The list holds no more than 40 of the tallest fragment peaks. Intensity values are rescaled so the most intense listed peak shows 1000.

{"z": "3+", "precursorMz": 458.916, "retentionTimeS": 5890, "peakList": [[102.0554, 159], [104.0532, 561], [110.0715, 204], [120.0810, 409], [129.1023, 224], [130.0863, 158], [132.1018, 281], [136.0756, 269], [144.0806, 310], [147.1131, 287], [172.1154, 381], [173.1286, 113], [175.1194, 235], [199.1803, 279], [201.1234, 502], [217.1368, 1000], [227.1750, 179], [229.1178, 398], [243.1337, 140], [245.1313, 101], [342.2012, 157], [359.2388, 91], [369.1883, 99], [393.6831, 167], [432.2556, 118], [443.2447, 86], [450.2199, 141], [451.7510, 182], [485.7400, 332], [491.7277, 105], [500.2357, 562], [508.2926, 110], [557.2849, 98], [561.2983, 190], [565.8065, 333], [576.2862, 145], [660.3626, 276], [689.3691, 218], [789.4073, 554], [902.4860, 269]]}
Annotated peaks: y1+ +R at 175.1194, y3+ +KE at 432.2556, y4+ +E at 561.2983, y5+ +V at 660.3626, y6+ +E at 789.4073, y7+ +I at 902.4860, y7++ at 451.7510, y8++ +L at 508.2926, y9++ +D at 565.8065, b2+ +MI at 245.1313, y9-NH3++ at 557.2849, a2+ at 217.1368, int. IDL at 342.2012, immonium E at 102.0554, immonium M at 104.0532
Likeliest peptide: MIDLIEVEKER [99%]
Cleavages seen: 8 of 10; Source protein: Extended synaptotagmin-2 (ESYT2, A0FGR8); Protein's organism: Homo sapiens; Precursor neutral mass: 1373.726 Da; Stretches of unproven order: M1-I2, K9-E10

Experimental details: Sample from Homo sapiens. Recorded for this sample: material: peripheral blood mononuclear cell nuclear extract; treatment: none (nuclear proteome); extract: nuclear extract, FASP digest; method: label-free, SAX fractionation; fraction: SAX pH 4. Note that fragmentation was by HCD.